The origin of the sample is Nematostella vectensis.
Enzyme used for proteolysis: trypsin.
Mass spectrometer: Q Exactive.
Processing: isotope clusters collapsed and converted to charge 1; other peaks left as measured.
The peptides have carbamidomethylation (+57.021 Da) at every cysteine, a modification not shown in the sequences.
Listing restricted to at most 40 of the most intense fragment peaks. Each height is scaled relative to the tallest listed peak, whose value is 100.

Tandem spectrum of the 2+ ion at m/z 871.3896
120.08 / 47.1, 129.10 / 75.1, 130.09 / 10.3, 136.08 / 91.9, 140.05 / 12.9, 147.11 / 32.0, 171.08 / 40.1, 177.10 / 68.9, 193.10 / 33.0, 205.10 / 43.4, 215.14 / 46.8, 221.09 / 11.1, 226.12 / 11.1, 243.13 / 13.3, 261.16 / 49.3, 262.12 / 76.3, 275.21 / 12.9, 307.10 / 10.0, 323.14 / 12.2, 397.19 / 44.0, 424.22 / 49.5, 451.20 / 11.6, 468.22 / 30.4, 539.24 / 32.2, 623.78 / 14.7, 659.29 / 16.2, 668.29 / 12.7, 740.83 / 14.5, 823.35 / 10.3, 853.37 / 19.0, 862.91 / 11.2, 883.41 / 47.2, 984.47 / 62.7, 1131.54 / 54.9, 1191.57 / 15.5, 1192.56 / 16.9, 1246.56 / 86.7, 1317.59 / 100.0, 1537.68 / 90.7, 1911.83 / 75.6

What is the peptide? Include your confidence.
GFGYADFTSKEDYNK
Posterior probability: 99%
Alternatives: none

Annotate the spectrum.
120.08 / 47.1 imm(F), 129.10 / 75.1 y1-H2O+, 130.09 / 10.3 y1-NH3+, 136.08 / 91.9 imm(Y), 140.05 / 12.9 n/a, 147.11 / 32.0 y1+, 171.08 / 40.1 n/a, 177.10 / 68.9 a2+, 193.10 / 33.0 GY-CO internal, 205.10 / 43.4 b2+, 215.14 / 46.8 n/a, 221.09 / 11.1 GY internal, 226.12 / 11.1 n/a, 243.13 / 13.3 n/a, 261.16 / 49.3 y2+, 262.12 / 76.3 b3+, 275.21 / 12.9 n/a, 307.10 / 10.0 n/a, 323.14 / 12.2 n/a, 397.19 / 44.0 n/a, 424.22 / 49.5 y3+, 451.20 / 11.6 n/a, 468.22 / 30.4 n/a, 539.24 / 32.2 y4+, 623.78 / 14.7 y10++, 659.29 / 16.2 y11++, 668.29 / 12.7 y5+, 740.83 / 14.5 y12++, 823.35 / 10.3 n/a, 853.37 / 19.0 n/a, 862.91 / 11.2 n/a, 883.41 / 47.2 y7+, 984.47 / 62.7 y8+, 1131.54 / 54.9 y9+, 1191.57 / 15.5 n/a, 1192.56 / 16.9 n/a, 1246.56 / 86.7 y10+, 1317.59 / 100.0 y11+, 1537.68 / 90.7 y13+, 1911.83 / 75.6 n/a

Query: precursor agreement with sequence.
Compared with the calculated m/z (871.3888), the error amounts to +0.9 ppm.

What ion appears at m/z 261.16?
m/z 261.16 = y2+; the last 2 residues (NK), charge 1+.

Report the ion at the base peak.
Ion y11+ is the peak at m/z 1317.59: the last 11 residues (ADFTSKEDYNK), charge 1+.

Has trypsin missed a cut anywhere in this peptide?
Uncut after K10; total 1.